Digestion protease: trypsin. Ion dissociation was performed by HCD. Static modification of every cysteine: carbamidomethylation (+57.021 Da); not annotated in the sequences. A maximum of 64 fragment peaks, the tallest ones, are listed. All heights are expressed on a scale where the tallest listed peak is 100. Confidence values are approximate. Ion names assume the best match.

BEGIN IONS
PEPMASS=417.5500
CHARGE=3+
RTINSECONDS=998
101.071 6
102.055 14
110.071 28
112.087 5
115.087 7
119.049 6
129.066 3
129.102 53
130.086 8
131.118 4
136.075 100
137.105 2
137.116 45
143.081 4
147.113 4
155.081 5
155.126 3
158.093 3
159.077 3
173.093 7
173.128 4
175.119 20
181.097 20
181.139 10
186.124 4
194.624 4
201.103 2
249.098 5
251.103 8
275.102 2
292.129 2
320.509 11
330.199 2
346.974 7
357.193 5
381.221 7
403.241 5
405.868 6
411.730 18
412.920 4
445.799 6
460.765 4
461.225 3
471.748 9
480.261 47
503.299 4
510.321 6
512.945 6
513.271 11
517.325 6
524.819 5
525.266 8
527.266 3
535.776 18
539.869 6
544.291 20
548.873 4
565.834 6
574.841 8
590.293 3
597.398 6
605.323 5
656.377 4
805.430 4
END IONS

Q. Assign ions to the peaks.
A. {"175.12": "y1 +R", "330.20": "y5(2+)", "411.73": "y6(2+) +Y", "480.26": "y7(2+) +H", "320.51": "y7(3+)", "544.29": "y8(2+) +Q", "292.13": "b2 +YQ", "158.09": "y1-17", "805.43": "y6-17", "471.75": "y7-17(2+)", "535.78": "y8-17(2+)", "275.10": "b2-17", "101.07": "Q immonium", "110.07": "H immonium", "112.09": "R-17 immonium", "136.08": "Y immonium"}

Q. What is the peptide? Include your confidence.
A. YQHYRQTVR [0.99]